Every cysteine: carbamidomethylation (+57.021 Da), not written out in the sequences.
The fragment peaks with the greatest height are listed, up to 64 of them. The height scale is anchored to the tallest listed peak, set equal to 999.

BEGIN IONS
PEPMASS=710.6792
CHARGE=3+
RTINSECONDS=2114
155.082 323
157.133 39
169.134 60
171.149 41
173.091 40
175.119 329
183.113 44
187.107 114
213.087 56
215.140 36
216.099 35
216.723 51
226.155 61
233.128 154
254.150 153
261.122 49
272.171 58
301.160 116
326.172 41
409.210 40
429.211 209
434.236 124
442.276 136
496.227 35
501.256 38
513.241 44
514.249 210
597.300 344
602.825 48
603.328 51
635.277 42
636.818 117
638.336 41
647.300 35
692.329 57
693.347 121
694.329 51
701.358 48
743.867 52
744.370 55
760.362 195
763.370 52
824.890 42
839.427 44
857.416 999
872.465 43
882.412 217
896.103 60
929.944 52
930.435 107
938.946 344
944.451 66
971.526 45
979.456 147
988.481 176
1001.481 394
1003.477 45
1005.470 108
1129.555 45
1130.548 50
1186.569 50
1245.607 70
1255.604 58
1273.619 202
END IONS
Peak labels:
- b(2), 155.082
- TA internal, 173.091
- y(1), 175.119
- a(3), 226.155
- PY-CO internal, 233.128
- b(3), 254.150
- PY internal, 261.122
- y(7)²⁺, 429.211
- y(4), 434.236
- b(9)²⁺, 501.256
- y(5), 597.300
- y(6), 760.362
- y(14)²⁺, 824.890
- y(7), 857.416
- b(8), 872.465
- y(15)²⁺, 882.412
- y(16)-H2O²⁺, 929.944
- y(16)-NH3²⁺, 930.435
- y(16)²⁺, 938.946
- y(8), 944.451
- y(17)²⁺, 988.481
- b(10), 1129.555
- b(12)-H2O, 1255.604
- b(12), 1273.619
Peptide: GPVLDRYAEQGSPYYSTAR
Reliability: 99%
Modified residues: none
Chemical formula: C94H140N26O31
Precursor mass error: -0.9 ppm
Explained intensity: 60%
Cleavages seen: 13 of 18
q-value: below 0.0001
Observed mass: 2129.016 Da

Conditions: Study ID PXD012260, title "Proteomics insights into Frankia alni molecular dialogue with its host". This one is from Frankia alni ACN14a. Experimental condition: strain: ACN14a. Digested with trypsin. The measurements were made on Q Exactive.